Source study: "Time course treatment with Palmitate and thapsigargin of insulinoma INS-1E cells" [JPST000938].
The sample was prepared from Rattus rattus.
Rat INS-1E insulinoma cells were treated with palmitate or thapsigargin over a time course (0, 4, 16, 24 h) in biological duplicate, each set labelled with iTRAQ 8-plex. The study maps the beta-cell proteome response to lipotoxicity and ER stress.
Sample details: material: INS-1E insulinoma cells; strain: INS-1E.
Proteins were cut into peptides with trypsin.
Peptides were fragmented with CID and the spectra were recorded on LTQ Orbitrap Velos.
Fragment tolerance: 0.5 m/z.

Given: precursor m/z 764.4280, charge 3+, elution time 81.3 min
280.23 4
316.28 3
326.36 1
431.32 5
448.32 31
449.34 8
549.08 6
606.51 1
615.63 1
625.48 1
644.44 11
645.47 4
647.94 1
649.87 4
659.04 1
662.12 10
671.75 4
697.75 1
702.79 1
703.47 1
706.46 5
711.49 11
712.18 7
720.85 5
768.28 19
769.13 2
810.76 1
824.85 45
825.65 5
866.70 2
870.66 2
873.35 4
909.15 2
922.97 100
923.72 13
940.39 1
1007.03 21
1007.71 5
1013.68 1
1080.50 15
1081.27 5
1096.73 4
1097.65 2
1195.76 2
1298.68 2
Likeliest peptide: (itraq8)-HIADLAGNPEVILPVPAFN
Confidence: 0.99
Other contenders: none found
Elemental formula: C99[13C]7H167N26[15N]O29 | Precursor mass error: -0.3 ppm | Bond coverage: 9 of 18 | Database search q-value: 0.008 | Measured neutral mass: 2290.262 Da | Peptide ends: one end was not made by the enzyme
Peak labels: 922.97 [b15++] | 824.85 [b13++] | 448.32 [y4] | 1007.03 [b17++] | 768.28 [b12++] | 1080.50 [b18++] | 711.49 [b11++] | 644.44 [y6] | 662.12 [b10++] | 449.34 [y4 M+1] | 549.08 [b8++] | 431.32 [y4-NH3] | 1096.73 [b8] | 645.47 [y6 M+1] | 280.23 [y2] | 873.35 [b14++] | 1097.65 [b8 M+1] | 1195.76 [y11]